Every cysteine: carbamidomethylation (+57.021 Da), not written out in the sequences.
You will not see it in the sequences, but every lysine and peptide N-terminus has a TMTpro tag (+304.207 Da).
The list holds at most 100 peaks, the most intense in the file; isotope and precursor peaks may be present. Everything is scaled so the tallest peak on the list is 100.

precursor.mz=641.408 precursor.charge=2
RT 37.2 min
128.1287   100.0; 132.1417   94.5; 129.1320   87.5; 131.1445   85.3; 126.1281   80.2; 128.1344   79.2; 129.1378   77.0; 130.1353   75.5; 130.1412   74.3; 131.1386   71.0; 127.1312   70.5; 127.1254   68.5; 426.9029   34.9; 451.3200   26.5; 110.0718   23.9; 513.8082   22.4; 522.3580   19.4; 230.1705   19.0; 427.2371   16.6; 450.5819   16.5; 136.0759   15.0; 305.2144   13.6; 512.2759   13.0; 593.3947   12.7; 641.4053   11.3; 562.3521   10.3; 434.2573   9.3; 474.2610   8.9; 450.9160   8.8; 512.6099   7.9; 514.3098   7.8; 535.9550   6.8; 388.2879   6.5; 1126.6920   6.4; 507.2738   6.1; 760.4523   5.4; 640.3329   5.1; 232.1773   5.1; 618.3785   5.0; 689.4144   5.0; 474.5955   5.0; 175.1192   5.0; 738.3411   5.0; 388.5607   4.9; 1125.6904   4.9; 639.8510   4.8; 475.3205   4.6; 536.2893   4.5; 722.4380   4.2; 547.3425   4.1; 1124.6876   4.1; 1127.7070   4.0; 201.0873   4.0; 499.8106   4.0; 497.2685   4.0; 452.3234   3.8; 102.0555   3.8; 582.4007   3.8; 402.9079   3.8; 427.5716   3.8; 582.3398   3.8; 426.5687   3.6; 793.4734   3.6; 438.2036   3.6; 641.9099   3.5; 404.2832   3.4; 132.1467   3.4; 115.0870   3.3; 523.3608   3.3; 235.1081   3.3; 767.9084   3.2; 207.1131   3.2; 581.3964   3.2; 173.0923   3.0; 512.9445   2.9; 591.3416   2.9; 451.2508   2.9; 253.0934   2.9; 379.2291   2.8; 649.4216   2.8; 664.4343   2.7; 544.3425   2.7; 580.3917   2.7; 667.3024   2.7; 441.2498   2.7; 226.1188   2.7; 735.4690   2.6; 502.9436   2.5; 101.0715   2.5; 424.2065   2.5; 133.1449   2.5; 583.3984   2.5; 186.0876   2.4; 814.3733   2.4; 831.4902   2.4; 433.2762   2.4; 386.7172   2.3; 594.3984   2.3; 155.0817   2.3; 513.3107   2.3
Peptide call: ELAAAAK, probability 90% or EIAAAAK, probability 5%
I/L variants: identical fragment masses.
Elemental formula: C45[13C]14H102N10[15N]4O16 | Explained intensity: 73% | Bonds covered: 6 of 6 | Measured neutral mass: 1280.801 Da
Marked peaks under the best match:
451.32 y1
522.36 y2
593.39 y3
664.43 y4
735.47 y5
434.26 b1
547.34 b2
618.38 b3
689.41 b4
760.45 b5
831.49 b6
641.41 precursor++
102.06 immonium E
305.21 whole tag
126.13 reporter ion
127.13 reporter ion
127.13 reporter ion
128.13 reporter ion
128.13 reporter ion
129.13 reporter ion
129.14 reporter ion
130.14 reporter ion
130.14 reporter ion
131.14 reporter ion
131.14 reporter ion
132.14 reporter ion
132.15 reporter ion
133.14 reporter ion
452.32 y1 iso1
523.36 y2 iso1
594.40 y3 iso1
641.91 precursor++ iso1

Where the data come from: The specimen is from Arabidopsis thaliana. Recorded for this sample: material: seedlings; medium: MS solid medium. Cleaved with trypsin. The mass spectrometer used was Q Exactive HF, with HCD as the fragmentation method.